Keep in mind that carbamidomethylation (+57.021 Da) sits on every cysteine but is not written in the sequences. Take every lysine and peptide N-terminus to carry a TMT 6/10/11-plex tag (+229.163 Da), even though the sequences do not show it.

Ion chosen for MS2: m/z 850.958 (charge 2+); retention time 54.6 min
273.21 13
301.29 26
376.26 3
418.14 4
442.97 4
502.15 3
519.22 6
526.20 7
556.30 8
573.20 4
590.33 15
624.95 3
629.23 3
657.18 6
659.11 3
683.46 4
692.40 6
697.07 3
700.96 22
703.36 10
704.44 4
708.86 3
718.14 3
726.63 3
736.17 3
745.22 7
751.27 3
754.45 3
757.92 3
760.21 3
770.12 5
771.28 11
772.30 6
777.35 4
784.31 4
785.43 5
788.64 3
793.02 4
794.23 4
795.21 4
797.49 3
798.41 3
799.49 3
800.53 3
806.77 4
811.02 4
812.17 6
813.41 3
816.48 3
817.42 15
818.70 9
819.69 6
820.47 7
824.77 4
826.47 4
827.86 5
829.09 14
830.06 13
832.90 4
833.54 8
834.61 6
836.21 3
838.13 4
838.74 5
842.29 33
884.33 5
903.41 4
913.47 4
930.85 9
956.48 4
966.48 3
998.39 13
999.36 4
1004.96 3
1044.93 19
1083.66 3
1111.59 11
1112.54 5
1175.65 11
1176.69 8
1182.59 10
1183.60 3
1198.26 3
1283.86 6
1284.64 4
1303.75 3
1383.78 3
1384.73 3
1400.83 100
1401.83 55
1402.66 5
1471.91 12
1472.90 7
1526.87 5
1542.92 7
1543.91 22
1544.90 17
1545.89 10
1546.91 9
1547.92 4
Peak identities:
418.14  y3 +WGR
519.22  y4 +T
590.33  y5 +A
703.36  y6 +I
817.42  y7 +N
1175.65  y10 +MNI
1303.75  y11 +Q
1400.83  y12 +P
700.96  y12++
301.29  b1 +A
526.20  b3 +PQ
771.28  b5 +MN
998.39  b7 +IN
1111.59  b8 +I
1182.59  b9 +A
1283.86  b10 +T
1526.87  b12 +WG
573.20  y5-NH3
913.47  y8-NH3
1383.78  y12-NH3
754.45  b5-NH3
273.21  a1
842.29  parent-H2O++
704.44  y6 iso1
772.30  b5 iso1
999.36  b7 iso1
1112.54  b8 iso1
1176.69  y10 iso1
1183.60  b9 iso1
1384.73  y12-NH3 iso1
1401.83  y12 iso1
Sequences that fit:
  APQMNINIATWGR, probability 99%
Chemical formula: C72[13C]4H122N21[15N]O20S
Cleavages seen: 10 of 12
Taxon: Homo sapiens
Observed mass: 1699.901 Da
Stretches of unproven order: M4-N5, W11-G12

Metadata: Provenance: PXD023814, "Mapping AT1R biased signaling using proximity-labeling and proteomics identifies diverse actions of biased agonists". Origin (species): Homo sapiens. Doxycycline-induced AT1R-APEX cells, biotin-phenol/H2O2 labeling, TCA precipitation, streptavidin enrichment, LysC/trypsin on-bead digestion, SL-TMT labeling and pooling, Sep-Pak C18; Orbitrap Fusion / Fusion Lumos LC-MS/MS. Sample conditions: material: cells (streptavidin-enriched proximity-labeled proteins); genotype: doxycycline-inducible AT1R-APEX overexpression; extract: biotin-streptavidin enrichment; method: TMT multiplexed labeling, Orbitrap. The proteins were cleaved with trypsin. Fragmentation was done with CID. Fragment m/z values are accurate only to about 0.5.